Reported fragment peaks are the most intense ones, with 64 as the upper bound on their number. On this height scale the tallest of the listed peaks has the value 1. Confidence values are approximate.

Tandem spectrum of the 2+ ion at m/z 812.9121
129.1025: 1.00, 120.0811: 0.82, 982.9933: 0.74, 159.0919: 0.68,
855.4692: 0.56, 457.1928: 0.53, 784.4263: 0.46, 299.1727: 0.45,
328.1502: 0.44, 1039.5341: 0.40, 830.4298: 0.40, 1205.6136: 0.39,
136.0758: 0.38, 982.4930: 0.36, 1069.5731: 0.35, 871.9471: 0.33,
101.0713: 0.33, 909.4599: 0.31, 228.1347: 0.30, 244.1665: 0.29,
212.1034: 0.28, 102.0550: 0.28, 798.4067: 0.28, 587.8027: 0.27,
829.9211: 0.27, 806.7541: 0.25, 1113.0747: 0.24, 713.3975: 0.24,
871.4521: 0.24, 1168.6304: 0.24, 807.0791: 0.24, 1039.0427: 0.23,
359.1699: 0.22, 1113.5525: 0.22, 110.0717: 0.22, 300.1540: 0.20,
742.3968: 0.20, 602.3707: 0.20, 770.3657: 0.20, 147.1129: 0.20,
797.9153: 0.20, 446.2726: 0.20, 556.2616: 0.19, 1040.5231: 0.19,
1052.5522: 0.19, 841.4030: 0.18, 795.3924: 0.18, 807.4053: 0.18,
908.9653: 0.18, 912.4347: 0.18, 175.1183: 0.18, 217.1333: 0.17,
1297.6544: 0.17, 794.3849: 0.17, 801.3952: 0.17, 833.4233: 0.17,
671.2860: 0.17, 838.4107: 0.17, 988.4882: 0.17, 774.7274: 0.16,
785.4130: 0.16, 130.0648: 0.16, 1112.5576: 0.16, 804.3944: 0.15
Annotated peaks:
ion	m/z
y1	147.1129
y2	244.1665
y8	713.3975
y9	784.4263
y10	855.4692
y12	1069.5731
y13	1168.6304
y14	1297.6544
b3	328.1502
b4	457.1928
b5	556.2616
b6	671.2860
b7	770.3657
b8	841.4030
b9	912.4347
y1-H2O	129.1025
y12-NH3	1052.5522
a3	300.1540
prec-NH3^2	804.3944
imm. Q	101.0713
imm. E	102.0550
What it could be:
1. (+42.01)-ADVEVDVAAAAAAGQPK, 0.99
Elemental formula: C69H113N19O26; Theoretical neutral mass: 1623.8104 Da; Explained intensity: 36%; Cleavages seen: 9 of 16; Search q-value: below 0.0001; Observed mass: 1623.810 Da

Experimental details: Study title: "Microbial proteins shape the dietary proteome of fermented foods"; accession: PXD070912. Proteolysis was carried out with trypsin. The mass spectrometer used was Orbitrap Exploris 480, with HCD as the fragmentation method.